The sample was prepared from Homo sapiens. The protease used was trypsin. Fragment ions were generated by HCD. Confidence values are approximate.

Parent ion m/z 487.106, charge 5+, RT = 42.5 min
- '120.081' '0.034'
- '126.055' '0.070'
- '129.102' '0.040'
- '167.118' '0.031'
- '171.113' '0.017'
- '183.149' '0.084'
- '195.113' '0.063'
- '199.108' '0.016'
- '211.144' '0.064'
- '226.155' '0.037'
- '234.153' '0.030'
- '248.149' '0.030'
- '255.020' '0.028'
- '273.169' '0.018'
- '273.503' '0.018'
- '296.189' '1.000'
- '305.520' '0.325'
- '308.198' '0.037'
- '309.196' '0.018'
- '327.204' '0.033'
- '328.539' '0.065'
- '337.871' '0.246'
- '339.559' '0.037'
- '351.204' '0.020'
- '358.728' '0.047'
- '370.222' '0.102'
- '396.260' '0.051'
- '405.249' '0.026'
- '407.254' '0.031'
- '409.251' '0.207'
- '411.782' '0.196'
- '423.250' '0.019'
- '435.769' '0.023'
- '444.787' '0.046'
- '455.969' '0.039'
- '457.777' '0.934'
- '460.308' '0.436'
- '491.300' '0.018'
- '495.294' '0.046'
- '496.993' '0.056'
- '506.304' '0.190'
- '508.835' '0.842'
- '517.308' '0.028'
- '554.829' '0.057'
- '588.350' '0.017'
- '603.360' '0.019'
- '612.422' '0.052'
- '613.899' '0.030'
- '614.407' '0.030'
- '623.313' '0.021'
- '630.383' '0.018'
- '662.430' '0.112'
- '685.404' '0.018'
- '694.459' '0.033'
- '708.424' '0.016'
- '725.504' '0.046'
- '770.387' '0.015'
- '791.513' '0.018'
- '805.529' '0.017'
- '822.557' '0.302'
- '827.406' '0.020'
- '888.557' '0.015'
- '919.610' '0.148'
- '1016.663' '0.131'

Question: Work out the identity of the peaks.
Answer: y4 3+ 167.12; y5 612.42; y6 725.50; y7 822.56; y7 2+ 411.78; y8 919.61; y8 2+ 460.31; y9 1016.66; y9 2+ 508.84; y9 3+ 339.56; y11 2+ 613.90; y12 2+ 662.43; b2 199.11; b3 327.20; b5 495.29; b5 2+ 248.15; b8 2+ 409.25; b8 3+ 273.17; b9 2+ 457.78; b9 3+ 305.52; b10 2+ 506.30; b10 3+ 337.87; b11 2+ 554.83; b11 3+ 370.22; b12 2+ 603.36; b14 2+ 708.42; y1-H2O 129.10; y7-NH3 805.53; a2 171.11; int(PL-CO) 183.15; int(PP) 195.11; int(PL) 211.14; int(PK) 226.16; int(PPL) 308.20; int(PPPL) 405.25; int(PKPAP) 491.30; int(PAPKPP) 588.35; b8 3+ 13C 273.50

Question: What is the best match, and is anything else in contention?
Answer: {"TPKPAPKPPPPPPLPPPLLRPVK": "firm, 99%"}

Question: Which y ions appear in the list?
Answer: y4, y5, y6, y7, y8, y9, y11 and y12.